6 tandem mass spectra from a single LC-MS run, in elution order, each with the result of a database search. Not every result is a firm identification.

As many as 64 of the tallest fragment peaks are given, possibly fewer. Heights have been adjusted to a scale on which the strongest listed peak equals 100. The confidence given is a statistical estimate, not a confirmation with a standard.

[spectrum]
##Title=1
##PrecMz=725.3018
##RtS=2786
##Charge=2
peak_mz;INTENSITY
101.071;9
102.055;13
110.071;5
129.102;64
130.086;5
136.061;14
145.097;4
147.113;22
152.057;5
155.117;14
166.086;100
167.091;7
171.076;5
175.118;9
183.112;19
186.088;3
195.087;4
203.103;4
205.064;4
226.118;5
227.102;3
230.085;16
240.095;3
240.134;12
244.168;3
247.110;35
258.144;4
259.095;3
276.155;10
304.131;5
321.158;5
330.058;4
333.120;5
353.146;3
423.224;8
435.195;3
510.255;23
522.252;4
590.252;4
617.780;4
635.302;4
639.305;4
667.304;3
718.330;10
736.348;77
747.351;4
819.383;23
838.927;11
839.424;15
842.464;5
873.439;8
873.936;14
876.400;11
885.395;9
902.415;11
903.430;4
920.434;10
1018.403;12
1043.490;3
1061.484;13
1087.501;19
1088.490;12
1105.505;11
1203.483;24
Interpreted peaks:
| m/z | ion |
|---|---|
| 147.11 | y1 +K |
| 276.16 | y2 +E |
| 423.22 | y3 +F |
| 510.26 | y4 +S |
| 639.31 | y5 +E |
| 736.35 | y6 +P |
| 1018.40 | y8 +TT(+79.97) |
| 1203.48 | y10 +GQ |
| 247.11 | b2 +VM(+15.99) |
| 304.13 | b3 +G |
| 129.10 | y1-H2O |
| 130.09 | y1-NH3 |
| 258.14 | y2-H2O |
| 718.33 | y6-H2O |
| 819.38 | y7-H3PO4 |
| 920.43 | y8-H3PO4 |
| 1105.51 | y10-H3PO4 |
| 183.11 | b2-CH4SO |
| 240.13 | b3-CH4SO |
| 333.12 | int M(+15.99)GQ |
| 101.07 | imm(Q) |
| 102.06 | imm(E) |
Best candidate: VM(+15.99)GQTT(+79.97)PESFEK
Match confidence: probable, 90%
Could also be: VM(+15.99)GQT(+79.97)TPESFEK [unlikely, 5%]
Mass error: -0.3 ppm
Neutral mass: 1448.589 Da

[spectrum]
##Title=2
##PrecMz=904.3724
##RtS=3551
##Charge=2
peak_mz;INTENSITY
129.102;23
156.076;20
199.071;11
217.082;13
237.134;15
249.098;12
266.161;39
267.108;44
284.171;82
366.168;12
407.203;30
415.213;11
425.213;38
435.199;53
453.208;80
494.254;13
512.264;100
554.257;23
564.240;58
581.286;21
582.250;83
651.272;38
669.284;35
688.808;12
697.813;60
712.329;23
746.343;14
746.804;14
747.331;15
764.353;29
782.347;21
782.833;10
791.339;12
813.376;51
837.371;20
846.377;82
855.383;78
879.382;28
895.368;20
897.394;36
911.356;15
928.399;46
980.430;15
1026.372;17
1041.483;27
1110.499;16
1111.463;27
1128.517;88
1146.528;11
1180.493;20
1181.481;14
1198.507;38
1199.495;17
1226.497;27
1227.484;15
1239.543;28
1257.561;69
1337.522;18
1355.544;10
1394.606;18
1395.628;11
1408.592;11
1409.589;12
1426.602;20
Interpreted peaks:
| m/z | ion |
|---|---|
| 284.17 | y2 +HK |
| 415.21 | y3 +M |
| 512.26 | y4 +P |
| 911.36 | y7 +TMS(+79.97) |
| 1026.37 | y8 +D |
| 1226.50 | y10 +SI |
| 1355.54 | y11 +E |
| 746.80 | y12^2+ +H |
| 217.08 | b2 +ES |
| 453.21 | b4 +VH |
| 582.25 | b5 +E |
| 669.28 | b6 +S |
| 897.39 | b8 +ID |
| 129.10 | y1-H2O |
| 266.16 | y2-H2O |
| 494.25 | y4-H2O |
| 581.29 | y5-H3PO4 |
| 712.33 | y6-H3PO4 |
| 813.38 | y7-H3PO4 |
| 928.40 | y8-H3PO4 |
| 1041.48 | y9-H3PO4 |
| 1128.52 | y10-H3PO4 |
| 1257.56 | y11-H3PO4 |
| 1337.52 | y11-H2O |
| 1394.61 | y12-H3PO4 |
| 697.81 | y12-H3PO4^2+ |
| 199.07 | b2-H2O |
| 435.20 | b4-H2O |
| 564.24 | b5-H2O |
| 651.27 | b6-H2O |
| 764.35 | b7-H2O |
| 879.38 | b8-H2O |
| 980.43 | b9-H2O |
| 1111.46 | b10-H2O |
| 1198.51 | b11-H3PO4 |
| 1426.60 | b13-H3PO4 |
| 425.21 | a4 |
| 554.26 | a5 |
| 855.38 | prec-H3PO4^2+ |
| 895.37 | prec-H2O^2+ |
| 237.13 | int VH |
| 249.10 | int HE-H2O |
| 267.11 | int HE |
Best candidate: ESVHESIDTMS(+79.97)PMHK
Match confidence: confident, 99%
Could also be: none
Mass error: -0.9 ppm
Neutral mass: 1806.730 Da

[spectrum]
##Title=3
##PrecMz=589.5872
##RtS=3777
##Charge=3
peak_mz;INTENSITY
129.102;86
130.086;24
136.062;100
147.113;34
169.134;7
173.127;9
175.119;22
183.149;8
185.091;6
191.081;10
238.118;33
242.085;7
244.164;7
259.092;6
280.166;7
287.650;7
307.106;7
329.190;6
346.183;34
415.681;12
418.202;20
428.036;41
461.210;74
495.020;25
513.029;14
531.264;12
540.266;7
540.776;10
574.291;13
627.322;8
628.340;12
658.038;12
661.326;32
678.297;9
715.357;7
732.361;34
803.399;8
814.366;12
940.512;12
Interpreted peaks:
| m/z | ion |
|---|---|
| 175.12 | y1 +R |
| 346.18 | y3 +GN |
| 461.21 | y4 +D |
| 574.29 | y5 +I |
| 287.65 | y5^2+ |
| 661.33 | y6 +S |
| 732.36 | y7 +A |
| 803.40 | y8 +A |
| 678.30 | b6-H3PO4 |
| 329.19 | int RTA |
Best candidate: S(+79.97)RTAS(+79.97)LTSAASIDGNR
Match confidence: unlikely, 35%
Could also be: S(+79.97)RT(+79.97)ASLTSAASIDGNR [unlikely, 15%]; SRT(+79.97)AS(+79.97)LTSAASIDGNR [unlikely, 15%]; S(+79.97)RTASLTS(+79.97)AASIDGNR [unlikely, 5%]
Neutral mass: 1765.740 Da

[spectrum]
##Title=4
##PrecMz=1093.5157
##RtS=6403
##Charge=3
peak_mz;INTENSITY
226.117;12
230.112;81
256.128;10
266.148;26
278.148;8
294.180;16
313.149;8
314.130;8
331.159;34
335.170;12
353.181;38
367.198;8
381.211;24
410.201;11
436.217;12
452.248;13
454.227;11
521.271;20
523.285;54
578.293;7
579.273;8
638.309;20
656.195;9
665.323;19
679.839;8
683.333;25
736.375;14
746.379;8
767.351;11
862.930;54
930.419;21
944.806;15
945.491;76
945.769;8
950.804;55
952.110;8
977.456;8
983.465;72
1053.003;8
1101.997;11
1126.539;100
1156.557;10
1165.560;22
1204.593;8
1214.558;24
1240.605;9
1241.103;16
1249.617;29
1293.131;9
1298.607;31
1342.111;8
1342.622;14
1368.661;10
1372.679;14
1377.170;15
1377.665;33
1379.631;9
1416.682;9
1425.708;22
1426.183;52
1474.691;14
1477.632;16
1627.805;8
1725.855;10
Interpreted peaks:
| m/z | ion |
|---|---|
| 294.18 | y2 +FK |
| 381.21 | y3 +S |
| 452.25 | y4 +A |
| 523.29 | y5 +A |
| 638.31 | y6 +D |
| 767.35 | y7 +E |
| 930.42 | y8 +Y |
| 1126.54 | y10 +PV |
| 1477.63 | y13 +PSS(+79.97) |
| 1102.00 | y19^2+ |
| 1214.56 | y21^2+ +PQ |
| 1298.61 | y23^2+ +PA |
| 1342.11 | y24^2+ +S |
| 1474.69 | y27^2+ +PPA |
| 983.47 | y27^3+ |
| 230.11 | b2 +TQ |
| 331.16 | b3 +T |
| 683.33 | b7 |
| 1379.63 | y13-H3PO4 |
| 1053.00 | y19-H3PO4^2+ |
| 1165.56 | y21-H3PO4^2+ |
| 1249.62 | y23-H3PO4^2+ |
| 1293.13 | y24-H3PO4^2+ |
| 1377.17 | y26-H3PO4^2+ |
| 1425.71 | y27-H3PO4^2+ |
| 313.15 | b3-H2O |
| 314.13 | b3-NH3 |
| 410.20 | b4-H2O |
| 578.29 | b6-H2O |
| 579.27 | b6-NH3 |
| 665.32 | b7-H2O |
| 1156.56 | b12-NH3 |
| 226.12 | int PQ |
| 256.13 | int PAS |
| 266.15 | int PPA |
| 353.18 | int PPAS |
| 367.20 | int TPPA |
| 521.27 | int PPASPA |
| 1342.62 | y24^2+ isotope |
| 1377.67 | y26-H3PO4^2+ isotope |
Best candidate: TQTPPASPAPQPTEERLPSS(+79.97)PVYEDAASFK
Match confidence: probable, 85%
Could also be: TQTPPASPAPQPTEERLPS(+79.97)SPVYEDAASFK [unlikely, 15%]
Mass error: +2.2 ppm
From protein: Src substrate cortactin (CTTN, A0A1D5RDP4)
Position in protein: 415-444
Neutral mass: 3277.525 Da

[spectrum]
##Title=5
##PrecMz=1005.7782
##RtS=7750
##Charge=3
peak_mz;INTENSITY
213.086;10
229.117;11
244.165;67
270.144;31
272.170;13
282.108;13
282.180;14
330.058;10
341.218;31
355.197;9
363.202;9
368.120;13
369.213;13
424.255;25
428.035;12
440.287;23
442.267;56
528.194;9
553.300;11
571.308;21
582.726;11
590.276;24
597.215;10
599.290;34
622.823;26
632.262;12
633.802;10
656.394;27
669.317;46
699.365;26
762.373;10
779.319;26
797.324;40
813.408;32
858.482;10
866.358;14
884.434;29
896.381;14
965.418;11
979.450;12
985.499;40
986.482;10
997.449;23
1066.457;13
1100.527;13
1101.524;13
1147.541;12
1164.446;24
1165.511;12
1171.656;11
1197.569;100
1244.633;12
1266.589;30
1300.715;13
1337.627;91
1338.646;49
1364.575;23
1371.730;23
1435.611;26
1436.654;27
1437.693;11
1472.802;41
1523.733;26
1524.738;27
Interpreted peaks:
| m/z | ion |
|---|---|
| 244.17 | y2 +PK |
| 442.27 | y4 +PT |
| 571.31 | y5 +E |
| 699.37 | y6 +Q |
| 813.41 | y7 +N |
| 884.43 | y8 +A |
| 985.50 | y9 +T |
| 1100.53 | y10 +D |
| 1197.57 | y11 +P |
| 599.29 | y11^2+ |
| 1364.58 | y12 +S(+79.97) |
| 1435.61 | y13 +A |
| 368.12 | b3 +SLS(+79.97) |
| 424.26 | y4-H2O |
| 553.30 | y5-H2O |
| 590.28 | y11-H2O^2+ |
| 1266.59 | y12-H3PO4 |
| 633.80 | y12-H3PO4^2+ |
| 1337.63 | y13-H3PO4 |
| 669.32 | y13-H3PO4^2+ |
| 1523.73 | y15-H3PO4 |
| 762.37 | y15-H3PO4^2+ |
| 270.14 | b3-H3PO4 |
| 797.32 | b8-H3PO4 |
| 997.45 | b10-H3PO4 |
| 1164.45 | b11-H2O |
| 213.09 | int PD |
| 528.19 | int PDDAE |
| 1101.52 | y10 isotope |
| 1524.74 | y15-H3PO4 isotope |
Best candidate: SLS(+79.97)PDDAESLSVLSVAS(+79.97)PDTANQEPTPK
Match confidence: likely, 80%
Could also be: S(+79.97)LSPDDAESLSVLSVAS(+79.97)PDTANQEPTPK [unlikely, 15%]
Neutral mass: 3014.313 Da

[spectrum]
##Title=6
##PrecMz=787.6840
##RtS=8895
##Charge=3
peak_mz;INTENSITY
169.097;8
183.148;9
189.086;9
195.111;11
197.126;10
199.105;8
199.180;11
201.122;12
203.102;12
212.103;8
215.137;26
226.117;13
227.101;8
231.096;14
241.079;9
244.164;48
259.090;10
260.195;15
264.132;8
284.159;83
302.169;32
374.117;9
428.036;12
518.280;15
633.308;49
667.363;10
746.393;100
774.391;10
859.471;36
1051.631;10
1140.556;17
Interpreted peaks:
| m/z | ion |
|---|---|
| 260.20 | y2 +LK |
| 518.28 | y4 +EE |
| 633.31 | y5 +D |
| 746.39 | y6 +L |
| 859.47 | y7 +I |
| 189.09 | b2 +TS |
| 302.17 | b3 +L |
| 774.39 | b7 |
| 284.16 | b3-H2O |
| 197.13 | int IT-H2O |
| 201.12 | int SL |
| 203.10 | int TE-CO |
| 215.14 | int IT |
| 231.10 | int TE |
| 241.08 | int EE-H2O |
| 259.09 | int EE |
| 374.12 | int EED |
Best candidate: TSLITEEEDS(+79.97)TSEILDEELK
Match confidence: possible, 40%
Could also be: TSLITEEEDST(+79.97)SEILDEELK [unlikely, 25%]; TSLITEEEDSTS(+79.97)EILDEELK [unlikely, 20%]
From protein: Family with sequence similarity 169 member A (FAM169A, G7MUR4)
Position in protein: 438-457
Neutral mass: 2360.030 Da

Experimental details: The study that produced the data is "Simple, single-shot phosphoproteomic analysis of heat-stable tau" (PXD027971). Species in the dataset: Macaca mulatta and Rattus norvegicus. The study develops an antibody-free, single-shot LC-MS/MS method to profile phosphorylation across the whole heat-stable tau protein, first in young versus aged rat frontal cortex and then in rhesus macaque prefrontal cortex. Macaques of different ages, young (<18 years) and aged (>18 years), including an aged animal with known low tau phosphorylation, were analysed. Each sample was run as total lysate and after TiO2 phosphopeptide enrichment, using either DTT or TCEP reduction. Sample details: material: dorsolateral prefrontal cortex; time: 7 years of age; age group: young; extract: heat-stable fraction, TiO2 phosphopeptide enrichment. The protein sample was treated with trypsin for digestion. MS/MS acquired on Q Exactive.